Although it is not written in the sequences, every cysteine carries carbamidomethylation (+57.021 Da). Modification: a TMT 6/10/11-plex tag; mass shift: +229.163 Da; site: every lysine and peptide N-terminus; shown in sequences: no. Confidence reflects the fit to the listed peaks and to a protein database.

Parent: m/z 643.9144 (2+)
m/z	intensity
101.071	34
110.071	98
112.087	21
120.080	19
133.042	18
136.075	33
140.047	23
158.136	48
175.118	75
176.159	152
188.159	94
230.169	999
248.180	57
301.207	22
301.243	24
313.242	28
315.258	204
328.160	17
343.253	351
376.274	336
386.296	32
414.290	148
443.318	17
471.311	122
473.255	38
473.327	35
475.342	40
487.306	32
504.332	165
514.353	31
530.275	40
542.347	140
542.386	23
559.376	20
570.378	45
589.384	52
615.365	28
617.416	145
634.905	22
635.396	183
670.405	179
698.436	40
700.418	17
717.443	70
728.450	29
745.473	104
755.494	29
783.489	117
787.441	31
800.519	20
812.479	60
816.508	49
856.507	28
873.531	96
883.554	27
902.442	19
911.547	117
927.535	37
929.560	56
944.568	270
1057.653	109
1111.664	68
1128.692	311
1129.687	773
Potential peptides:
#1 LAQQIQK - 95%
Mods: only the fixed ones; Mass error: +1.5 ppm; Explained intensity: 58%; Bonds covered: 6 of 6; Stretches of unproven order: none
Fragment assignments:
376.274  y1
504.332  y2
617.416  y3
745.473  y4
873.531  y5
944.568  y6
343.253  b1
414.290  b2
542.347  b3
670.405  b4
783.489  b5
911.547  b6
487.306  y2-NH3
728.450  y4-NH3
856.507  y5-NH3
927.535  y6-NH3
315.258  a1
386.296  a2
514.353  a3
755.494  a5
883.554  a6
634.905  precursor-H2O(2+)
635.396  precursor-NH3(2+)
328.160  AQQ internal
101.071  imm Q
230.169  intact tag

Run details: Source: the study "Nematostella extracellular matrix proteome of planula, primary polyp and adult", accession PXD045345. Species of origin: Nematostella vectensis. Experimental condition: material: decellularized mesoglea (extracellular matrix). Proteins were subjected to digestion with trypsin. Instrument | Q Exactive.